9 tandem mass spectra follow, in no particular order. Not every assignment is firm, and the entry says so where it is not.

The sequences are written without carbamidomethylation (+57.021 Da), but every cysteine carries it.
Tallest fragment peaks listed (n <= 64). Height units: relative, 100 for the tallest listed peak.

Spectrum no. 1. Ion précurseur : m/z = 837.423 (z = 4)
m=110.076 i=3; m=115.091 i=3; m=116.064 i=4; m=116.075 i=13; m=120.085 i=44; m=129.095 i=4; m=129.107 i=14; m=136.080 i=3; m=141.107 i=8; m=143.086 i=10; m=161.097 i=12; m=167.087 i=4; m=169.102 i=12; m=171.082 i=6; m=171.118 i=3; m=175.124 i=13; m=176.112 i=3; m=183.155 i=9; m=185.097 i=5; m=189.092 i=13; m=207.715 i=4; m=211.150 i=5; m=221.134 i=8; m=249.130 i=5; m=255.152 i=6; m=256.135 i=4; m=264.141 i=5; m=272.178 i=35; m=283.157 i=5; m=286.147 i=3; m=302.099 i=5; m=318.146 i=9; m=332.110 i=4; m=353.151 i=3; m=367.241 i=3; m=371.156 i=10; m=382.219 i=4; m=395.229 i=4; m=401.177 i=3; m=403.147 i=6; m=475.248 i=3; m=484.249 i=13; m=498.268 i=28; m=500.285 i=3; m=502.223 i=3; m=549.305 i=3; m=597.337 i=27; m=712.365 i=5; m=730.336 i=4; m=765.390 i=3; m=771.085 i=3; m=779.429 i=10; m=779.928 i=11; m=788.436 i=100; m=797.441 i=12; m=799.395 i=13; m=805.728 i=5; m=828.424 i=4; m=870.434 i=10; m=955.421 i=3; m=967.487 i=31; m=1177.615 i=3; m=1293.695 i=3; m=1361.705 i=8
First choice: STFTDDAVVEALKS[+79.9663]PTKIPSPLPASDVPEPR isolated at M+2 [55%]; STFTDDAVVEALKSPT[+79.9663]KIPSPLPASDVPEPR isolated at M+2 [10%]; S[+79.9663]TFTDDAVVEALKSPTKIPSPLPASDVPEPR isolated at M+2 [10%]; STFT[+79.9663]DDAVVEALKSPTKIPSPLPASDVPEPR isolated at M+2 [5%]
Identified fragments under the best match:
302.099	internal-DDA
318.146	b3-H2O
332.110	internal-TDD
371.156	internal-PASD
395.229	internal-IPSP
403.147	internal-TDDA
484.249	y9^2
498.268	y4
597.337	y5
712.365	y6
799.395	y7
870.434	y8
967.487	y9
1177.615	y11
1361.705	y13

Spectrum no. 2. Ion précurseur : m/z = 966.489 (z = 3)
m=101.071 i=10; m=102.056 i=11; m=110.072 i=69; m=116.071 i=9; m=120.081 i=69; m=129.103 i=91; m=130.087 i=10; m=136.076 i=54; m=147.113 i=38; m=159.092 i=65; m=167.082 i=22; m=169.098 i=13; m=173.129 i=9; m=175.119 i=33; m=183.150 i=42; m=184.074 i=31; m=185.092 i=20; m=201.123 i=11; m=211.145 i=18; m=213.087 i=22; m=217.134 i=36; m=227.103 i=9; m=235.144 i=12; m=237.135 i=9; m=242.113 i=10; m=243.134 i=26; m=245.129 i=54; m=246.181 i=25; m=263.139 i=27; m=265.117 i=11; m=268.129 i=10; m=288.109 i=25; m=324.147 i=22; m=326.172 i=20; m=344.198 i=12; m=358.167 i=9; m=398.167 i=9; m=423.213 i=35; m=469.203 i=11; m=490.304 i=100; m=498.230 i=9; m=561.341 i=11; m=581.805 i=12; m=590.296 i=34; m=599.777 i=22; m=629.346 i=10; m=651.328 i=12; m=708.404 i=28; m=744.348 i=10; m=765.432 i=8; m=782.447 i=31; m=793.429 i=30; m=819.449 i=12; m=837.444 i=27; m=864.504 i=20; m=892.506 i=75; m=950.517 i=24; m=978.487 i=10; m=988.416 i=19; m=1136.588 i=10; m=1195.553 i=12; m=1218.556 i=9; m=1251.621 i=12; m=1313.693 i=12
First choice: KIEVWHVPSTPDANADGELEFAPFVK isolated at M+1 [80%]; KIEVWHVPSTPDAN[+0.9840]ADGELEFAPFVK [10%]
Identified fragments under the best match:
102.056	imm E
110.072	imm H
120.081	imm F
129.103	y1-H2O
130.087	y1-NH3
147.113	y1
159.092	imm W
246.181	y2
344.198	internal-PFV
398.167	internal-PDAN
423.213	internal-VWH
469.203	internal-PDANA
490.304	y4
561.341	y5
629.346	b11-NH3^2
708.404	y6
793.429	b6
819.449	y7-H2O
837.444	y7
864.504	a7
892.506	b7
950.517	y8
1136.588	y10
1195.553	b22-NH3^2
1251.621	y11

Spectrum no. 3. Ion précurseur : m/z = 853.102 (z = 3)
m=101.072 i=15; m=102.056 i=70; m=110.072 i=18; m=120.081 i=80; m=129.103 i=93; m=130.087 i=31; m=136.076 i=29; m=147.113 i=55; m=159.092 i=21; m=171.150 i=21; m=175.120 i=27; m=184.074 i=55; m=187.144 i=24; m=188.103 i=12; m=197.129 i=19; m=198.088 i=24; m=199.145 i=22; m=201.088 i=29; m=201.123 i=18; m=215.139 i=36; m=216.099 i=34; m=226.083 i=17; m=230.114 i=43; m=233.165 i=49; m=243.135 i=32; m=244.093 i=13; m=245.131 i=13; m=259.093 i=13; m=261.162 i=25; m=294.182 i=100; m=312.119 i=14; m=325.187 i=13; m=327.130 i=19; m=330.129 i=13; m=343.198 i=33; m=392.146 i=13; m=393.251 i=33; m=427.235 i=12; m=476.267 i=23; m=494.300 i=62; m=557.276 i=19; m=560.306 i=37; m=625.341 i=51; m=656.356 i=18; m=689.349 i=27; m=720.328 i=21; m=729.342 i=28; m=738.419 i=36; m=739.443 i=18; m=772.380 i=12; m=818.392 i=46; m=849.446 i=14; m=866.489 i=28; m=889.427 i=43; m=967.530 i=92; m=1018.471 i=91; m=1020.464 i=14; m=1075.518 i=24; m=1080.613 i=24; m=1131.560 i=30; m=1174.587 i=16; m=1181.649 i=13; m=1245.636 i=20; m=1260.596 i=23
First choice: KSSTGVEEAELENTLTQIMTVFK isolated at M+2 [95%]; KSSTGVEEAELEN[+0.9840]TLTQIMTVFK isolated at M+1 [5%]
Share of listed intensity explained: 75%
Identified fragments under the best match:
101.072	imm Q
102.056	imm E
120.081	imm F
129.103	y1-H2O
130.087	y1-NH3
147.113	y1
187.144	internal-TL-CO
188.103	internal-NT-CO
197.129	y3^2
198.088	internal-NT-H2O
201.088	internal-EA
201.123	internal-TV
215.139	internal-TL
216.099	internal-NT
226.083	internal-EN-H2O
230.114	internal-TQ
243.135	internal-EL
244.093	internal-EN
245.131	internal-IM
259.093	internal-EE
294.182	y2
312.119	internal-EEA-H2O
325.187	internal-LTQ-H2O
330.129	internal-EEA
343.198	internal-LTQ
393.251	y3
494.300	y4
557.276	b11-H2O^2
560.306	b6
625.341	y5
689.349	b7
729.342	b14-H2O^2
738.419	y6
818.392	b8
866.489	y7
889.427	b9
967.530	y8
1018.471	b10
1080.613	y9
1131.560	b11
1260.596	b12

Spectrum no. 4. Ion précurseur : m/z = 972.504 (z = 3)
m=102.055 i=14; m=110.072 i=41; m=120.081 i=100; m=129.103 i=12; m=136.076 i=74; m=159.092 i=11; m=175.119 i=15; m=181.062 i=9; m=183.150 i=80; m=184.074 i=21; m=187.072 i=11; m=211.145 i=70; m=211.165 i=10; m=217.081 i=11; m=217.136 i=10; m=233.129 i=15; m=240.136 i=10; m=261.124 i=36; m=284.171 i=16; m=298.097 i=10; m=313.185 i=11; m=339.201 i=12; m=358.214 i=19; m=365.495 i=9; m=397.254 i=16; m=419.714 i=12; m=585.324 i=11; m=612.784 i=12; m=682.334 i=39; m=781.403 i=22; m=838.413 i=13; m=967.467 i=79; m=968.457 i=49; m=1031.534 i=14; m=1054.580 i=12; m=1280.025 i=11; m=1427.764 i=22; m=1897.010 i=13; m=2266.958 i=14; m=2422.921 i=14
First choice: HCALSLVGEPIFYPYINELLGMLHK isolated at M+1 [90%]
Share of listed intensity explained: 74%
Identified fragments:
102.055	imm E
110.072	imm H
120.081	imm F
129.103	y1-H2O
136.076	imm Y
183.150	internal-PI-CO
187.072	internal-GE
211.145	internal-PI
233.129	internal-YP-CO
261.124	internal-YP
284.171	y2
298.097	b2
358.214	internal-PIF
397.254	y3
419.714	b8^2
585.324	y5
682.334	b6
781.403	b7
838.413	b8
967.467	b9
1054.580	y9
1427.764	y12

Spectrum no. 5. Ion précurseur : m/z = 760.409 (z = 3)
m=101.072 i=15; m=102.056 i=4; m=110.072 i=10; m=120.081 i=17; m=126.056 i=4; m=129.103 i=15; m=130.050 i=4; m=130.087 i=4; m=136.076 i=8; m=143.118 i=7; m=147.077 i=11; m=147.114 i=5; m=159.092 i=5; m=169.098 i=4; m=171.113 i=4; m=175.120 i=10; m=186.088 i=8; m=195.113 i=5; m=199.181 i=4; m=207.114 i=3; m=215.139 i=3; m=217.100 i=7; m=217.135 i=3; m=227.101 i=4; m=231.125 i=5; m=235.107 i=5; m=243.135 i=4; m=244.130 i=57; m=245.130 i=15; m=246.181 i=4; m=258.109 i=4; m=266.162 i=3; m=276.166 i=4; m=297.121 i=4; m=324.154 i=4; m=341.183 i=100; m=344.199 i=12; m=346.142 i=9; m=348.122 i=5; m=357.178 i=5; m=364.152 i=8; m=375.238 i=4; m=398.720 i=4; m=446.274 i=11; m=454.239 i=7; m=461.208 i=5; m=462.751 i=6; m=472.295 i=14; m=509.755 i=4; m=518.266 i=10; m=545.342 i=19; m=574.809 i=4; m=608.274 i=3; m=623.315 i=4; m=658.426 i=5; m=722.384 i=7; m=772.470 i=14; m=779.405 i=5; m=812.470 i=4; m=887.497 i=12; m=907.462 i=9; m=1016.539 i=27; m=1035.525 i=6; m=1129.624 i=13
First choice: KHLEDVGQQLIEDNIVAVTR isolated at M+2 [99%]
Share of listed intensity explained: 34%
Identified fragments:
101.072	imm Q
102.056	imm E
110.072	imm H
175.120	y1
266.162	b2
276.166	y2
375.238	y3
446.274	y4
454.239	b8^2
509.755	b9-NH3^2
518.266	b9^2
545.342	y5
574.809	b10^2
623.315	b5
658.426	y6
722.384	b6
772.470	y7
779.405	b7
887.497	y8
907.462	b8
1016.539	y9
1035.525	b9
1129.624	y10

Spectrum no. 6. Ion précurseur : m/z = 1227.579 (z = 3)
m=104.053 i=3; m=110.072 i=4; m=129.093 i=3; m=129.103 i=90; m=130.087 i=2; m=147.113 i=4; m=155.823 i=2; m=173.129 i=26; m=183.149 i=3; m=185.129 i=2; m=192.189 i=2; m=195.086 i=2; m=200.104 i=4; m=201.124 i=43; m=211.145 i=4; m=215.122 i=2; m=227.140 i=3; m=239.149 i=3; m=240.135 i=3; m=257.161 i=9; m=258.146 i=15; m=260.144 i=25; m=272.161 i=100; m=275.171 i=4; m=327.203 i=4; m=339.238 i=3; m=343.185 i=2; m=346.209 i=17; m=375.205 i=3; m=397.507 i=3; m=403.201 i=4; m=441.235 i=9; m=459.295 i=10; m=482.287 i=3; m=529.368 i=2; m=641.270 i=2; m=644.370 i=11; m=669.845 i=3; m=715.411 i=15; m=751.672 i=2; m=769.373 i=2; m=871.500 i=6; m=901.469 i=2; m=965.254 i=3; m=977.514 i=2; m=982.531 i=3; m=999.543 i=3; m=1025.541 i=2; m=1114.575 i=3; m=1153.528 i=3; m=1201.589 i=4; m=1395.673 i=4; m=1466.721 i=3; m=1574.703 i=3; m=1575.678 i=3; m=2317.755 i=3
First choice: SIAMKPITEMSNASFCESVEAGHSDQGVAGQIAQK isolated at M+2 [85%]
Share of listed intensity explained: 88%
Identified fragments:
104.053	imm M
110.072	imm H
129.103	y1-H2O
130.087	y1-NH3
147.113	y1
173.129	a2
183.149	internal-PI-CO
185.129	internal-IA
195.086	internal-GH
200.104	internal-AQ
201.124	b2
211.145	internal-PI
257.161	y2-H2O
258.146	y2-NH3
260.144	internal-MK
272.161	b3
275.171	y2
339.238	internal-KPI
346.209	y3
375.205	a4
403.201	b4
441.235	internal-PITE
459.295	y4
644.370	y6
669.845	y13^2
715.411	y7
871.500	y9
982.531	y10-NH3
999.543	y10
1114.575	y11
1395.673	y14
1466.721	y15
1574.703	y30^2

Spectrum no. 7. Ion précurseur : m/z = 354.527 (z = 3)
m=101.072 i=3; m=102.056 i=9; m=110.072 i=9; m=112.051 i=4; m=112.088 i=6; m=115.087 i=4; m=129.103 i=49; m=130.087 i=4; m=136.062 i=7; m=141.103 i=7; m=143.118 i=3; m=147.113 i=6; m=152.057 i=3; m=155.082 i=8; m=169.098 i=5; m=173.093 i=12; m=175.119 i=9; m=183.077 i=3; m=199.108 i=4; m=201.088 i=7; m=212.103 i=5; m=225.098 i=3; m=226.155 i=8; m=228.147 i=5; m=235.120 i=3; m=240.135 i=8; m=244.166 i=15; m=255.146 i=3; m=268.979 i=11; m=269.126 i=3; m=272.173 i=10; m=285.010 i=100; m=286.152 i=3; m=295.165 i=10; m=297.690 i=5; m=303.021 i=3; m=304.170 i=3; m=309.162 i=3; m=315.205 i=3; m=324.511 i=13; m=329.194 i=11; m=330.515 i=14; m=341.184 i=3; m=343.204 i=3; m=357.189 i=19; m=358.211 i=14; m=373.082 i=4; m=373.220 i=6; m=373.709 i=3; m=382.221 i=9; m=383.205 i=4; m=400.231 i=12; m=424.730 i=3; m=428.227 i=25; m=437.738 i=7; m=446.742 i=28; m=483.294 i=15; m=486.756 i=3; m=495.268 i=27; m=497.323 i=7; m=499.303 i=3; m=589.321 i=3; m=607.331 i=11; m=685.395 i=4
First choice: APERPHTPR isolated at M+1 [99%]
Share of listed intensity explained: 30%
Identified fragments:
102.056	imm E
110.072	imm H
112.088	imm R-NH3
141.103	a2
169.098	b2
175.119	y1
255.146	y2-NH3
272.173	y2
295.165	y5-H2O^2
304.170	y5^2
330.515	y8^3
373.220	y3
373.709	y6-NH3^2
382.221	y6^2
383.205	internal-PER
437.738	y7-H2O^2
446.742	y7^2
486.756	y8-NH3^2
495.268	y8^2
589.321	y5-H2O
607.331	y5

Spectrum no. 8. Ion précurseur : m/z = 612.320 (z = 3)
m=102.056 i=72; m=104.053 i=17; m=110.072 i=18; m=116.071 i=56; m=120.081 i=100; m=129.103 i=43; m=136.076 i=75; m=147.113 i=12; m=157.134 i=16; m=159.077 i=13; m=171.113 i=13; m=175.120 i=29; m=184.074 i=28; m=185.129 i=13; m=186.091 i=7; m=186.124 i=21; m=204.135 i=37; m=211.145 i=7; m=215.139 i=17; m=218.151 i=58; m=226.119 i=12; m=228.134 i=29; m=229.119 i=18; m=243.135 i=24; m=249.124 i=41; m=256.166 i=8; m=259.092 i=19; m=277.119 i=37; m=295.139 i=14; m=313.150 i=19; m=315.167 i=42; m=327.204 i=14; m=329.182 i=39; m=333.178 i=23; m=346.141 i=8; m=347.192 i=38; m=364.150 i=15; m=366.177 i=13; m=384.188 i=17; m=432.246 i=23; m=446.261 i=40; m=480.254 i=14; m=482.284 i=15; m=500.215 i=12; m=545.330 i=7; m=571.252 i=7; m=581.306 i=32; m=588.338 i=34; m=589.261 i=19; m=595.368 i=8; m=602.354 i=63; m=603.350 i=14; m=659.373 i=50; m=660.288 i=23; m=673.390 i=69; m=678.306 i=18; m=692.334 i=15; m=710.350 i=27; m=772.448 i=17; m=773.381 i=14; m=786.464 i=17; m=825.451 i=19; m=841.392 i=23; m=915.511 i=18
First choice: FESAATALEEIAGVVE[+14.0157]GK [85%]
Share of listed intensity explained: 49%
Identified fragments:
102.056	imm E
120.081	imm F
129.103	y1-H2O
147.113	y1
186.124	y2-H2O
204.135	y2
228.134	internal-AGV
249.124	a2
256.166	internal-GVV
277.119	b2
315.167	internal-AATA
327.204	internal-AGVV
329.182	y3-H2O
346.141	b3-H2O
347.192	y3
364.150	b3
446.261	y4
545.330	y5
589.261	b6-H2O
602.354	y6
673.390	y7
678.306	b7
773.381	b8-H2O
786.464	y8
915.511	y9

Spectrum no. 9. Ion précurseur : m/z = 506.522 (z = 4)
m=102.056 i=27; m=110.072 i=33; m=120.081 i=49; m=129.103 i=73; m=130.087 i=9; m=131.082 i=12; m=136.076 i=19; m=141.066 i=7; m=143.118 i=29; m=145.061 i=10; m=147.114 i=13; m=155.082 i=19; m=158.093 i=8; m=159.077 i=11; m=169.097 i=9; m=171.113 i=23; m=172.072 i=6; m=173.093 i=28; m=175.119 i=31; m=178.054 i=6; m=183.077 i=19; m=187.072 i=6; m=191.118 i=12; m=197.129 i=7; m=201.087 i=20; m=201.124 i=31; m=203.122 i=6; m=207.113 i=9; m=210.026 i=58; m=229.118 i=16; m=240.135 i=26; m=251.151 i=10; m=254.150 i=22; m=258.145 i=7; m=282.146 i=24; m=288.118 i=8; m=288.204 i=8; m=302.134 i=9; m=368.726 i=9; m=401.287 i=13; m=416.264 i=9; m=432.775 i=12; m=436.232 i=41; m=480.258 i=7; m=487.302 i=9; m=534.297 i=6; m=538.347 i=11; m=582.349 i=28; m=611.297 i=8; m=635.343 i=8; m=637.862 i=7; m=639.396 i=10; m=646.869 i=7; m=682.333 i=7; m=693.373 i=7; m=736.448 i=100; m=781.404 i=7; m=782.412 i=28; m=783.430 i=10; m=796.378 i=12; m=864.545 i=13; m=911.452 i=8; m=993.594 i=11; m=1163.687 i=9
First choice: EAVASGNTEGLEKPTHLLR isolated at M+1 [95%]; EAVASGN[+0.9840]TEGLEKPTHLLR [5%]
Share of listed intensity explained: 42%
Identified fragments under the best match:
102.056	a1
110.072	imm H
158.093	y1-NH3
173.093	a2
175.119	y1
183.077	b2-H2O
201.087	b2
240.135	internal-VAS-H2O
258.145	internal-VAS
282.146	b3-H2O
288.118	internal-TEG
288.204	y2
368.726	y6^2
401.287	y3
432.775	y7^2
538.347	y4
582.349	y10^2
637.862	y11-H2O^2
639.396	y5
646.869	y11^2
736.448	y6
864.545	y7
993.594	y8
1163.687	y10

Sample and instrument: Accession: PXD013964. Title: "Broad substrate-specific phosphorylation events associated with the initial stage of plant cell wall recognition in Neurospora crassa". The sample was sourced from Neurospora crassa. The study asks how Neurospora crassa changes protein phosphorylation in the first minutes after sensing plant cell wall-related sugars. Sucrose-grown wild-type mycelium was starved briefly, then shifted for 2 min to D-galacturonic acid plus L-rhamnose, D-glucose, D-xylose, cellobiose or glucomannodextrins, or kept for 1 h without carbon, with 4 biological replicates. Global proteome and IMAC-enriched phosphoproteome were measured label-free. The sample was digested using trypsin. Mass spectrometer: Q Exactive.